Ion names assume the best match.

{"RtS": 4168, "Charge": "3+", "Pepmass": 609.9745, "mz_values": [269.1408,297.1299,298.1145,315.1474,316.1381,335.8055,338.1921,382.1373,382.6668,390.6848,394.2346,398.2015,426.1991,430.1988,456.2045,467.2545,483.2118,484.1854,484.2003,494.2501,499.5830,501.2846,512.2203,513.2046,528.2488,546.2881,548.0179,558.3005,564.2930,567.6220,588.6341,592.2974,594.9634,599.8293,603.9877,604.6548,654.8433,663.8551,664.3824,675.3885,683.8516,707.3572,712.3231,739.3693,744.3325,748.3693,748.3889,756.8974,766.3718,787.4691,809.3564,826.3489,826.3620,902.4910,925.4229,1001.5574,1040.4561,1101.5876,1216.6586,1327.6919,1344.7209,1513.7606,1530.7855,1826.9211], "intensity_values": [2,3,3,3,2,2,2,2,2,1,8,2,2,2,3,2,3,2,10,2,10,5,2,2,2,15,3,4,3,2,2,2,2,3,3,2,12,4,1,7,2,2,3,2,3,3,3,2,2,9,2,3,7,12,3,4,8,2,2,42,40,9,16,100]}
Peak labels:
* 298.1145 = b2
* 394.2346 = y6^2
* 456.2045 = a3
* 484.2003 = b3
* 501.2846 = y8^2
* 546.2881 = y4
* 558.3005 = y9^2
* 599.8293 = y10-H2O^2
* 663.8551 = y11-H2O^2
* 756.8974 = y12-H2O^2
* 787.4691 = y6
* 902.4910 = y7
* 1001.5574 = y8
* 1216.6586 = y10
* 1327.6919 = y11-NH3
* 1344.7209 = y11
* 1513.7606 = y12-NH3
* 1530.7855 = y12
What it could be:
#1 (-17.03)-QWWQTNVDIKELER (prob. 99%)
Modifications: cyclisation to pyroglutamate on the N-terminus
Calculated mass: 1826.8951 Da
Precursor mass error: +3.6 ppm
Backbone bonds with an ion: 8 of 13
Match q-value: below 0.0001
Protein: SusC-like TonB-dependent receptor (Fjoh_0403, A5FMY7)
Location: 444-457
Precursor neutral mass: 1826.902 Da

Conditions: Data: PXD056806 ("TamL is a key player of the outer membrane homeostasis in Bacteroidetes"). Species of origin: Flavobacterium johnsoniae. Experimental condition: medium: CYE medium. The sample was digested using trypsin. The instrument in this experiment was timsTOF Pro.